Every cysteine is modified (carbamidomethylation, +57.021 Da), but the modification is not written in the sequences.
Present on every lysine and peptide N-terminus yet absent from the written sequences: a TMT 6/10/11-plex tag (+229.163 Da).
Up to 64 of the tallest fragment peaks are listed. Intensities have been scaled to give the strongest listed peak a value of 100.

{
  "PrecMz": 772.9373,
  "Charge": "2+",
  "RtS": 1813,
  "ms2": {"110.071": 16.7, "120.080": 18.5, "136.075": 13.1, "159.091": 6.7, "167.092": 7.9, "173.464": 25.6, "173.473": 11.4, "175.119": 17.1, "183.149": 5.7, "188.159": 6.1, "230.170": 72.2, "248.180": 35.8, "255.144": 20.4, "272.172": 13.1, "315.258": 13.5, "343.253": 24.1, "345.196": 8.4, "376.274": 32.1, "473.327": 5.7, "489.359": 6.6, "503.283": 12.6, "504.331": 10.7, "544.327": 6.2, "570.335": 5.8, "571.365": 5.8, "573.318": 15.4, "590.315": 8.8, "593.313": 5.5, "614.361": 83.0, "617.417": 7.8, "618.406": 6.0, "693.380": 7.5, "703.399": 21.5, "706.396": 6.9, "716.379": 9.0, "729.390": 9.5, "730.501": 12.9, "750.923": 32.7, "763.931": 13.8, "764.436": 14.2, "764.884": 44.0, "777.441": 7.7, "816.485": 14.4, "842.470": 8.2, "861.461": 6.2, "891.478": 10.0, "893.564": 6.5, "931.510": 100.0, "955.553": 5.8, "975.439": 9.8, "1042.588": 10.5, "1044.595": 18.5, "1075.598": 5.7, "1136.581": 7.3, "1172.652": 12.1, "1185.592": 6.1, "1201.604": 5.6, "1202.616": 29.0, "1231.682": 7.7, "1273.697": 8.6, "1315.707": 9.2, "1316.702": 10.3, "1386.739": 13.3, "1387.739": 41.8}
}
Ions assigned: 175.119 -> y1, 230.170 -> intact tag, 255.144 -> y2-NH3, 272.172 -> y2, 315.258 -> a1, 343.253 -> b1, 503.283 -> b2, 590.315 -> b3, 614.361 -> y5, 703.399 -> b4, 729.390 -> y6, 763.931 -> prec-H2O++, 764.436 -> prec-H2O++ 13C, 816.485 -> b5, 842.470 -> y7, 931.510 -> b6, 955.553 -> y8, 1042.588 -> y9, 1044.595 -> b7, 1172.652 -> b8, 1185.592 -> y10-NH3, 1202.616 -> y10, 1273.697 -> b9
Ranking:
1. LCSLLDIQTPR, probability 99%
Precursor mass error: +0.4 ppm
Share of listed intensity explained: 51%
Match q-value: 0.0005
Species: Chaetomium thermophilum
Precursor neutral mass: 1543.860 Da
Residues whose order the peaks leave open: none

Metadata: Sampled organism(s): Thermochaetoides thermophila. Experimental condition: strain: CGMCC 3.17990; material: mycelium; medium: CCM medium; time: 3 days growth; temperature: 30, 50 and 55 °C mixed in one TMT set; fraction: 5. The peptides result from digestion with trypsin. Mass spectrometer Q Exactive Plus, fragmentation HCD.